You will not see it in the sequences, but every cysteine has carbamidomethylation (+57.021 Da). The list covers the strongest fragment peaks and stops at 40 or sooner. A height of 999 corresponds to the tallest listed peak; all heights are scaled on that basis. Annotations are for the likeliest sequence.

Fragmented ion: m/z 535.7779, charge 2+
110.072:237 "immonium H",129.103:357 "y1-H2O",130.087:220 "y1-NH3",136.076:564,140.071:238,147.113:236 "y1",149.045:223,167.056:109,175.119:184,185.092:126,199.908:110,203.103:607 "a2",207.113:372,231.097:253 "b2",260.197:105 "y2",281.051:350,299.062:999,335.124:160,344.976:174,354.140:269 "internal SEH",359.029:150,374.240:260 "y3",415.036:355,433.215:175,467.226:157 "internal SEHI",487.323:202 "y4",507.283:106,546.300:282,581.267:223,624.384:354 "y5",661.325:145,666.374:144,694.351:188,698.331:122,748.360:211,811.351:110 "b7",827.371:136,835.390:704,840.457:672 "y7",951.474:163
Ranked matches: {"TESEHINLK": 0.99}
Theoretical neutral mass: 1069.5404 Da
Precursor mass error: +0.8 ppm
Explained intensity: 38%
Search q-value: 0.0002
Organism: Apis mellifera
Precursor neutral mass: 1069.541 Da
Probably mixed in: AYSSDISGNR, charge 2, m/z 535.25; its peaks: y1 175.12, y4 433.22, y5 546.30, y6 661.33, y7 748.36, y8 835.39

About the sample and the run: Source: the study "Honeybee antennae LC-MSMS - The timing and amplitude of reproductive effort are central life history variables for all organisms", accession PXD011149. The sample originates from Apis mellifera. Enzymatic digestion was performed using trypsin. The peptides were measured on Q Exactive.